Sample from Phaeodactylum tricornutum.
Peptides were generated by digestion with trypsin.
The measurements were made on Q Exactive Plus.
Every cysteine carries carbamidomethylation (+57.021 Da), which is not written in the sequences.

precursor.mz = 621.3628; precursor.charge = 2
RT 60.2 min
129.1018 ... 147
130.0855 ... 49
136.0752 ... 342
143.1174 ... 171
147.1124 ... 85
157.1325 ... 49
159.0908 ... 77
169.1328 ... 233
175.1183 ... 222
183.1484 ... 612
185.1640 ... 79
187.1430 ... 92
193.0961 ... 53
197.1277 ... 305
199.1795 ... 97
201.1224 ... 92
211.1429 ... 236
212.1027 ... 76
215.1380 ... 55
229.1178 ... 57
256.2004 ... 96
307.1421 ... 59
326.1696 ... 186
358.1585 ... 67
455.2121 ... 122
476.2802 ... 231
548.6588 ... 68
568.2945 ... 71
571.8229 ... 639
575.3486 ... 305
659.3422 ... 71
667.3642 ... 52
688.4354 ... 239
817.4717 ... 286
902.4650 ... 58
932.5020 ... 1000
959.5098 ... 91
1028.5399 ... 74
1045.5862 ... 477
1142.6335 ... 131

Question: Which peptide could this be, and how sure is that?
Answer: VPIDELVSTLR (very likely, 90%)

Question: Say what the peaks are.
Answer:
932.5020	y8
571.8229	y10(2+)
183.1484	internal PI-CO
1045.5862	y9
575.3486	y5
197.1277	b2
817.4717	y7
688.4354	y6
211.1429	internal PI
169.1328	a2
476.2802	y4
175.1183	y1
326.1696	internal PID
1142.6335	y10
455.2121	internal PIDE
187.1430	internal TL-CO
201.1224	internal ID-CO
568.2945	internal PIDEL
358.1585	internal IDE
229.1178	internal ID
215.1380	internal TL
667.3642	b6

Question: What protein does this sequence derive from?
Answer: Histidine--tRNA ligase, cytoplasmic (PTTT1_LOCUS33023, A0A8J9T006), residues 428 to 438.

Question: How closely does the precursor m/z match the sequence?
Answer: Calculated m/z 621.3586 implies an error of +6.7 ppm.